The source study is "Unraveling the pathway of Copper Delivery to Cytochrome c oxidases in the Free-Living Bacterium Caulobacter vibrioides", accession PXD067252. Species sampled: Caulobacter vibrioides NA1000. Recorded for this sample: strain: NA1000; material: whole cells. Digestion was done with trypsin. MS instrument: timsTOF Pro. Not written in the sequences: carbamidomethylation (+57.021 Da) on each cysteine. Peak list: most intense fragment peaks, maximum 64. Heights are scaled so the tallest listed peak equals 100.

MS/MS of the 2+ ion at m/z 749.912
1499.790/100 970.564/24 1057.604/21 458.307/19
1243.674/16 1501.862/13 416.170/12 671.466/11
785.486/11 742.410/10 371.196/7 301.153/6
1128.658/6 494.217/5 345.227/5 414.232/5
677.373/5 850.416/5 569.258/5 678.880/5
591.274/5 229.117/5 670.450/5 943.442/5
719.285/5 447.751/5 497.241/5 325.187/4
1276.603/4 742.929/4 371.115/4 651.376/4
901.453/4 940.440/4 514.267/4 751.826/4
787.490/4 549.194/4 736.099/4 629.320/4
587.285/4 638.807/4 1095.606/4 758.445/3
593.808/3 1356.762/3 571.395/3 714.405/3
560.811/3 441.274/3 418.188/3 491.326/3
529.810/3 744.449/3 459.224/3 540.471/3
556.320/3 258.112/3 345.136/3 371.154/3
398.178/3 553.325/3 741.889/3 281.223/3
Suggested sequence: AAIDASGQDVILVAR
Confidence: 99%
Modifications: none
Molecular formula: C64H111N19O22
Calculated mass: 1497.8151 Da
Matched intensity: 30%
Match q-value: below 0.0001
Organism: Caulobacter vibrioides
Assignments: y3 345.227 | y4 458.307 | y5 571.395 | y6 670.450 | y7 785.486 | y9 970.564 | y10 1057.604 | y11 1128.658 | y12 1243.674 | y13 1356.762 | y13²⁺ 678.880 | y14²⁺ 714.405 | b4 371.196 | y4-NH3 441.274 | y11-NH3²⁺ 556.320